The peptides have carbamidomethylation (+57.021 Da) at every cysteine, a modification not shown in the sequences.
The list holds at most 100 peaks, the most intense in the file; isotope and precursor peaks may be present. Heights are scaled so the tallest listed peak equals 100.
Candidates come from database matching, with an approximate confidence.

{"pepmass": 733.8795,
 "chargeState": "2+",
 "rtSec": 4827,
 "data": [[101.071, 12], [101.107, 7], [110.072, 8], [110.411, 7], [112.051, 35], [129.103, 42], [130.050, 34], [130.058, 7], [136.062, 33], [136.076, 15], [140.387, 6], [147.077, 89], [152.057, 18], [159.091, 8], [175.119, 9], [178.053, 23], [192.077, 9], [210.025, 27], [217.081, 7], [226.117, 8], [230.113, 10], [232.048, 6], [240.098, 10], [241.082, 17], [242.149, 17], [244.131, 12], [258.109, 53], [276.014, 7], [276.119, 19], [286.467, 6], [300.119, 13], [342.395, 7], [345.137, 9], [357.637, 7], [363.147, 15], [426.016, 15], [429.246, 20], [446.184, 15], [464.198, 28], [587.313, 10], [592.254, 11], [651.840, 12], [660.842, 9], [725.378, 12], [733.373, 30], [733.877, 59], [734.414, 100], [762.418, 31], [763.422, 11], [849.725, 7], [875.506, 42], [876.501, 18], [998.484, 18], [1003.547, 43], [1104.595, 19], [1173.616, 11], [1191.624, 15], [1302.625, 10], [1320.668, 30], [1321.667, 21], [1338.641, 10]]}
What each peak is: 147.077 [y1 +Q] | 276.119 [y2 +E] | 363.147 [y3 +S] | 464.198 [y4 +T] | 592.254 [y5 +Q] | 1338.641 [y12] | 244.131 [b2 +KD] | 429.246 [b4 +GK] | 762.418 [b7 +YGL] | 875.506 [b8 +I] | 1003.547 [b9 +Q] | 1104.595 [b10 +T] | 1191.624 [b11 +S] | 1320.668 [b12 +E] | 660.842 [b12++] | 130.050 [y1-NH3] | 258.109 [y2-H2O] | 345.137 [y3-H2O] | 446.184 [y4-H2O] | 226.117 [b2-H2O] | 1173.616 [b11-H2O] | 587.313 [b11-H2O++] | 651.840 [b12-H2O++] | 101.107 [a1] | 734.414 [a7] | 725.378 [precursor-NH3++] | 733.877 [precursor++] | 217.081 [int. SE] | 230.113 [int. QT] | 242.149 [int. IQ] | 101.071 [imm Q] | 136.076 [imm Y] | 763.422 [b7 isotope] | 876.501 [b8 isotope] | 1321.667 [b12 isotope]
Proposed sequence: KDGKYGLIQTSEQ
Est. probability: 0.99
Modifications: none | Precursor mass error: +2.2 ppm | Backbone bonds with an ion: 9 of 12 | Protein: Ribosome hibernation promotion factor (hpf, Q99VM3) | Location: 178-190

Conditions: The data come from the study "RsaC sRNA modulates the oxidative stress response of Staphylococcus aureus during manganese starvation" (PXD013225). The sample is from Staphylococcus aureus. Enzyme used for proteolysis: trypsin.